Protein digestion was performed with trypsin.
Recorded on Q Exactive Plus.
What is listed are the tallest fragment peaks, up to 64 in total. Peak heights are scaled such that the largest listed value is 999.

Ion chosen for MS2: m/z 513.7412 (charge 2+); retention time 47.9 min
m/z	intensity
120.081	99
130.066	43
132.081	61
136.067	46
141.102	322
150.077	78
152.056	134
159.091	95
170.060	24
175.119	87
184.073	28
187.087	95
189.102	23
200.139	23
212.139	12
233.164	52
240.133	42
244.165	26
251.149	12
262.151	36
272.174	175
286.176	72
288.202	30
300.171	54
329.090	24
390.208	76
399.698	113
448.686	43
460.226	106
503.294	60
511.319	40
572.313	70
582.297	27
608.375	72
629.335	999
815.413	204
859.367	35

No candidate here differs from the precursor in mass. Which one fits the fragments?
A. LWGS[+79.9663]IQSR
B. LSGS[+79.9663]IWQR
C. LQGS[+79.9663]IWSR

Answer: A
For the b and y ions, the match counts are 5 for A, 1 for B and 2 for C.

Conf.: 0.99
Assigned peaks: Imm-W at 159.091; y1 at 175.119; y2 at 262.151; a2 at 272.174; b2 at 300.171; y3 at 390.208; y7-NH3++ at 448.686; y4 at 503.294; y5-H3PO4 at 572.313; y6-H3PO4 at 629.335; y7-H3PO4 at 815.413